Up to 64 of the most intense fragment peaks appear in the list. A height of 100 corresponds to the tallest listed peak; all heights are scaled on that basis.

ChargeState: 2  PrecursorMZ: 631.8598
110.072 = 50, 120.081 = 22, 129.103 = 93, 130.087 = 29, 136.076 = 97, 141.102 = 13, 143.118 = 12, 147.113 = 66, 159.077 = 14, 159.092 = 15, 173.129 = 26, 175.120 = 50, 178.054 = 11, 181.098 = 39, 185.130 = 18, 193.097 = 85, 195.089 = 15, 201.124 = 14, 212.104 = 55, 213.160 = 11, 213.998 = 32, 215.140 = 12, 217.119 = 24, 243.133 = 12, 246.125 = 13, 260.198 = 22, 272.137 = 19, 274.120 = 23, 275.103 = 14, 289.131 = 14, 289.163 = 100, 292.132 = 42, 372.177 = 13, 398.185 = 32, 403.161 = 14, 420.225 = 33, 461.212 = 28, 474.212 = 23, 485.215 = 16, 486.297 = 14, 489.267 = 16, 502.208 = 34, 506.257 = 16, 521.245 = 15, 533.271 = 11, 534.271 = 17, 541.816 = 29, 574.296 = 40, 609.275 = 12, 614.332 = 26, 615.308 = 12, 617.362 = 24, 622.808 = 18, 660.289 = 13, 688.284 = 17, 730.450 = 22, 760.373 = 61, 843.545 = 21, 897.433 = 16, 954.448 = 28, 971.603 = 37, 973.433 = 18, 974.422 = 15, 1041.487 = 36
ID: YQQLIKDNIK
Confidence in the match: 99%
Formula: C57H95N15O17
Theoretical neutral mass: 1261.7030 Da
Precursor error: +1.6 ppm
Cleavages seen: 7 of 9
Taxon: Danio rerio
Identified fragments: 129.103 = y1-H2O, 130.087 = y1-NH3, 136.076 = imm. Y, 147.113 = y1, 260.198 = y2, 274.120 = b2-H2O, 275.103 = b2-NH3, 292.132 = b2, 403.161 = b3-NH3, 486.297 = y8++, 489.267 = y4, 533.271 = b4, 541.816 = y9-NH3++, 617.362 = y5, 730.450 = y6, 843.545 = y7, 971.603 = y8

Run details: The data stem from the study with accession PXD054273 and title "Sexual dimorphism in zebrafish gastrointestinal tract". The origin of the sample is Danio rerio. The digestion used trypsin. Setup: Q Exactive HF, HCD.